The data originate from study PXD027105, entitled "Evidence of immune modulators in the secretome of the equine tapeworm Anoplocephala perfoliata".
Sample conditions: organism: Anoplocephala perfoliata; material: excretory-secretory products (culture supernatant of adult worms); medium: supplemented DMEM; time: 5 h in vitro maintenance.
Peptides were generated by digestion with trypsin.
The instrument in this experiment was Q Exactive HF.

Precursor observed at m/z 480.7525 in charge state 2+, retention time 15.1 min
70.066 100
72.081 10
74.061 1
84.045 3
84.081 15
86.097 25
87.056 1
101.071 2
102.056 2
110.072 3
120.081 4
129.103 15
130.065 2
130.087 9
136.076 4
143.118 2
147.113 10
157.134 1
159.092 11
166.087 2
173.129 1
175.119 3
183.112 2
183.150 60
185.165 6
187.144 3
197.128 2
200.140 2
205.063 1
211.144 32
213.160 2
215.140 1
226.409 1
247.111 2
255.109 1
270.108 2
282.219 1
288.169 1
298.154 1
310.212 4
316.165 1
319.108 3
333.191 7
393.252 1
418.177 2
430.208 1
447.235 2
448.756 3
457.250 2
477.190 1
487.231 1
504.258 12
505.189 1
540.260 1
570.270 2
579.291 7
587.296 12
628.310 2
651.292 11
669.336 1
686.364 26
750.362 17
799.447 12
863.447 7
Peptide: PLVM(ox)GNWK
How sure: secure
Mods: oxidation on M4; Monoisotopic mass: 959.4899 Da; Precursor error: +0.6 ppm; Matched intensity: 88%; Order taken from the database: none
Interpreted peaks: 147.11 y1+; 333.19 y2+; 447.24 y3+; 504.26 y4+; 651.29 y5+; 750.36 y6+; 863.45 y7+; 211.14 b2+; 310.21 b3+; 457.25 b4+; 628.31 b6+; 129.10 y1-H2O+; 130.09 y1-NH3+; 316.17 y2-NH3+; 430.21 y3-NH3+; 487.23 y4-NH3+; 587.30 y5-CH4SO+; 686.36 y6-CH4SO+; 799.45 y7-CH4SO+; 393.25 b4-CH4SO+; 183.15 a2+; 282.22 a3+; 448.76 precursor-CH4SO++; 185.17 int. LV-CO; 205.06 int. M(ox)G; 213.16 int. LV; 247.11 int. VM(ox); 319.11 int. M(ox)GN; 418.18 int. VM(ox)GN; 505.19 int. M(ox)GNW; 70.07 imm(P); 72.08 imm(V); 84.08 imm(K-NH3); 86.10 imm(L/I); 87.06 imm(N); 159.09 imm(W)